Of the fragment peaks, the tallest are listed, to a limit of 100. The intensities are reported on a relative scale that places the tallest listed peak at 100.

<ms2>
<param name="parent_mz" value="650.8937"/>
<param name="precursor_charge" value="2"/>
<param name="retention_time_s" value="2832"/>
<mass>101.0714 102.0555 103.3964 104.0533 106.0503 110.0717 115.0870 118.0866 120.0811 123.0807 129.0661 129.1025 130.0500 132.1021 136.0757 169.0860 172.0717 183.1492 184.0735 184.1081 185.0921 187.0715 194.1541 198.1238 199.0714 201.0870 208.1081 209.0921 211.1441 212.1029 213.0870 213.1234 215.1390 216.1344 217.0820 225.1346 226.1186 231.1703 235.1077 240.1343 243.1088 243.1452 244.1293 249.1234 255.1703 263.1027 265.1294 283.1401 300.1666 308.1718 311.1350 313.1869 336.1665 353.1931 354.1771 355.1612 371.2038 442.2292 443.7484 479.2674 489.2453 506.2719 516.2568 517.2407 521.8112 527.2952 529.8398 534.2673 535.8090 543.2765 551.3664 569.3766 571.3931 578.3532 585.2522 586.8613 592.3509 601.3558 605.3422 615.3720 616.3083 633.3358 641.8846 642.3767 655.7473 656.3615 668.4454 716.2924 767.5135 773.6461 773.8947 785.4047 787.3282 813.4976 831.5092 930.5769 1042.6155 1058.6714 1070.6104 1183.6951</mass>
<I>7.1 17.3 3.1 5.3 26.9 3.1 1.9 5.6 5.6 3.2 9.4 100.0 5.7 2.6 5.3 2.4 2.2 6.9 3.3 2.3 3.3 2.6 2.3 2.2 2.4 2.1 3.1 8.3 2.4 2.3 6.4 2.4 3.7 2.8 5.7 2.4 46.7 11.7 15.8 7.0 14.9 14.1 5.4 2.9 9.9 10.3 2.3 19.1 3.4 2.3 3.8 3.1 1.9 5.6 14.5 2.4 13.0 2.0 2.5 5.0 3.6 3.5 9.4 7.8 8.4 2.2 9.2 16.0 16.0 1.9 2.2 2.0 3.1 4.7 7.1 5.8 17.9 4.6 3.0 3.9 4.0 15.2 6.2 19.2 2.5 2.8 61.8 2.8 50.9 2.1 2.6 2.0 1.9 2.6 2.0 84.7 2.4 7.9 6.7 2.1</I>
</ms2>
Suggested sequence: AGNKYVPRAILV (confidence 99%)
Mods: none
Calculated mass: 1299.7663 Da
Error: +5.0 ppm
Explained intensity: 53%
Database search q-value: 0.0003
From protein: Tubulin beta-2A chain (Tubb2a, Q7TMM9)
Residues: 55-66
Organism: Mus musculus
Residues the ladder does not order: none
Fragment matches: 101.0714 = a2, 118.0866 = y1, 129.0661 = b2, 136.0757 = Y immonium, 172.0717 = internal GN, 231.1703 = y2, 243.1088 = b3, 243.1452 = internal NK, 300.1666 = internal GNK, 353.1931 = b4-18, 354.1771 = b4-17, 371.2038 = b4, 443.7484 = b8^2, 479.2674 = b9^2, 506.2719 = a5, 516.2568 = b5-18, 517.2407 = b5-17, 527.2952 = b10-17^2, 529.8398 = y9^2, 534.2673 = b5, 535.8090 = b10^2, 551.3664 = internal PRAIL, 571.3931 = y5, 578.3532 = y10-17^2, 586.8613 = y10^2, 592.3509 = b11^2, 605.3422 = a6, 615.3720 = y11^2, 616.3083 = b6-17, 633.3358 = b6, 641.8846 = prec-18^2, 642.3767 = prec-17^2, 668.4454 = y6, 767.5135 = y7, 930.5769 = y8, 1042.6155 = a10, 1058.6714 = y9, 1070.6104 = b10, 1183.6951 = b11

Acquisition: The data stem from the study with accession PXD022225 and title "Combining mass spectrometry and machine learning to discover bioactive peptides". Sample origin: Mus musculus. Recorded for this sample: material: brain; strain: C57BL/KS; genotype: Lepr db/+; health: lean control; time: age 15 weeks. Enzyme: none (no digestion step). Fragmentation technique: HCD.